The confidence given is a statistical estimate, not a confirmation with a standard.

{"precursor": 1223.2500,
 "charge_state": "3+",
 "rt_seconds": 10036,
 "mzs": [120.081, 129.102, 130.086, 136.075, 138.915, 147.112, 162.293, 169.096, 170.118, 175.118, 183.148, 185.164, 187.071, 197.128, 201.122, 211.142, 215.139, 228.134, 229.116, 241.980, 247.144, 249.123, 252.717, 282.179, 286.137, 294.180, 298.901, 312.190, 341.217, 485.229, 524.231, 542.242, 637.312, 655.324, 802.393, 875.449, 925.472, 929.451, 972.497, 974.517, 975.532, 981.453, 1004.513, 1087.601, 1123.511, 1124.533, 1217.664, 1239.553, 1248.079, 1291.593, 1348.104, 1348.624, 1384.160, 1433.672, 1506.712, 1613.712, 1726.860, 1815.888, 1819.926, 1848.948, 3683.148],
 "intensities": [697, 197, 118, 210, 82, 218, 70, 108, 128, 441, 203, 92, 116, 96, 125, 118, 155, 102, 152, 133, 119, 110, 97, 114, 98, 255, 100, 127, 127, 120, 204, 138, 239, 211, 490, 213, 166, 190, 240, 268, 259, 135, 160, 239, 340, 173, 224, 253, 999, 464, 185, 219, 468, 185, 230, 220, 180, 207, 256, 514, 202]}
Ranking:
#1 DDPITLFVALSPQGTAQGELFLDDGHTFNYQTR isolated at M+1 | 80%
Observed mass: 3666.728 Da (M+1 peak)
Interpreted peaks: [(1248.079, "y22^2+"), (120.081, "F immonium"), (802.393, "b7"), (1291.593, "y23^2+"), (175.118, "y1"), (1123.511, "y9"), (294.180, "int. PIT-18"), (1239.553, "y22-17^2+"), (972.497, "b9"), (637.312, "b6-18"), (1506.712, "y27^2+"), (1613.712, "y13"), (655.324, "b6"), (136.075, "Y immonium"), (524.231, "b5-18"), (183.148, "int. PI-28"), (929.451, "y7"), (215.139, "int. IT"), (229.116, "int. LD"), (542.242, "b5"), (312.190, "int. PIT"), (201.122, "int. LS"), (247.144, "int. FV"), (211.142, "int. PI"), (187.071, "int. GE"), (249.123, "int. TF"), (197.128, "int. IT-18")]

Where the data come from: The sample was sourced from Homo sapiens. Conditions of this sample: run type: fraction series; strain: HEK293; material: cells; dose: 1 mg peptide; fraction: 01. The protease used was trypsin. Dissociation method: HCD.